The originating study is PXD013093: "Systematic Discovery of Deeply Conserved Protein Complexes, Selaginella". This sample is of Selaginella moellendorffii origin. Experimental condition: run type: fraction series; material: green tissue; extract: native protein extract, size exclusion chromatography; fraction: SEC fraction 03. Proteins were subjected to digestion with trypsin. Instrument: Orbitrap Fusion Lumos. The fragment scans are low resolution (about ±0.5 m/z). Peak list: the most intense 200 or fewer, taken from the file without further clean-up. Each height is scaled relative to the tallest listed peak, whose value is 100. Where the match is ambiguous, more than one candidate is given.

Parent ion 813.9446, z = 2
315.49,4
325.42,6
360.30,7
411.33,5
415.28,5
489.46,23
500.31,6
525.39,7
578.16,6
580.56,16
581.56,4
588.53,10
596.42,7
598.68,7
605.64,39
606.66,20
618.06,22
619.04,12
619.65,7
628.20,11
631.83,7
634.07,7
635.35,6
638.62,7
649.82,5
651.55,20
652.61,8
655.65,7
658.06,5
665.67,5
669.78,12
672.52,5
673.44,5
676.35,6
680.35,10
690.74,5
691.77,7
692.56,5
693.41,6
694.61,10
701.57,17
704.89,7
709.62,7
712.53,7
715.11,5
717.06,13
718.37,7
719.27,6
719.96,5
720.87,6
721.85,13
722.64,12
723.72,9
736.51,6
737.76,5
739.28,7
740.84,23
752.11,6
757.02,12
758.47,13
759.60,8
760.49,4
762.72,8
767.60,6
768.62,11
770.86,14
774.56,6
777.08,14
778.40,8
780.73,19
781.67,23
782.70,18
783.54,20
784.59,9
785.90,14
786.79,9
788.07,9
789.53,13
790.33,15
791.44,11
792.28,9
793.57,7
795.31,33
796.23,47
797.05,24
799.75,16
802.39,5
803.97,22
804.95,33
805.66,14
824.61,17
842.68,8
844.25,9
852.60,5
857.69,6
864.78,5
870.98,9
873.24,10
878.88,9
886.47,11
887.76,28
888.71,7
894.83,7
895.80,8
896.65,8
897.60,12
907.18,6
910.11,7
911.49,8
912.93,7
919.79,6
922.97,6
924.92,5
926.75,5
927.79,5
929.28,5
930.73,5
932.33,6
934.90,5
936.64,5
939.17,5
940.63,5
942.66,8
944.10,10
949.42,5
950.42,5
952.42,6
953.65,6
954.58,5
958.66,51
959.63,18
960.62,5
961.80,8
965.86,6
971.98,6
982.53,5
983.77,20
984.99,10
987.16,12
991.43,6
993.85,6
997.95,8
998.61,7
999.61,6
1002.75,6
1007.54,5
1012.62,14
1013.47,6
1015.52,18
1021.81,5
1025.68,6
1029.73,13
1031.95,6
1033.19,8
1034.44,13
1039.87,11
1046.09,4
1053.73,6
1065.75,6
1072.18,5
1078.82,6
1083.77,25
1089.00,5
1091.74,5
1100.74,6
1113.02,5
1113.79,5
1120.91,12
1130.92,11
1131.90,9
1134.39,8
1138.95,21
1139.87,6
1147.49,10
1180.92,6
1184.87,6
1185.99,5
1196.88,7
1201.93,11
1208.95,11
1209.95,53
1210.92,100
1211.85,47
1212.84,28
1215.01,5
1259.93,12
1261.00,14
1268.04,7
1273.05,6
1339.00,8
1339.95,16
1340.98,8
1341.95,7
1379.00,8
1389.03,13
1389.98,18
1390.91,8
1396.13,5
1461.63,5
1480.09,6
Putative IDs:
1) IAVAAATAAADIVEQGR: 0.99
Modifications: none
Bond coverage: 10 of 16
Protein match: non-specific serine/threonine protein kinase (SELMODRAFT_233667, D8SCV6)
Taxon: Selaginella moellendorffii
Measured neutral mass: 1625.875 Da
Ions assigned:
m/z 360.30: y(3)+
m/z 489.46: y(4)+
m/z 580.56: b(7)-H2O+
m/z 581.56: b(7)-H2O+ isotope
m/z 588.53: y(5)+
m/z 598.68: b(7)+
m/z 651.55: b(8)-H2O+
m/z 652.61: b(8)-H2O+ isotope
m/z 669.78: b(8)+
m/z 701.57: y(6)+
m/z 740.84: b(9)+
m/z 804.95: p-H2O++
m/z 887.76: y(8)+
m/z 888.71: y(8)+ isotope
m/z 926.75: b(11)+
m/z 958.66: y(9)+
m/z 959.63: y(9)+ isotope
m/z 1021.81: b(12)-H2O+
m/z 1029.73: y(10)+
m/z 1039.87: b(12)+
m/z 1120.91: b(13)-H2O+
m/z 1130.92: y(11)+
m/z 1131.90: y(11)+ isotope
m/z 1138.95: b(13)+
m/z 1139.87: b(13)+ isotope
m/z 1201.93: y(12)+
m/z 1268.04: b(14)+
m/z 1379.00: b(15)-NH3+
m/z 1396.13: b(15)+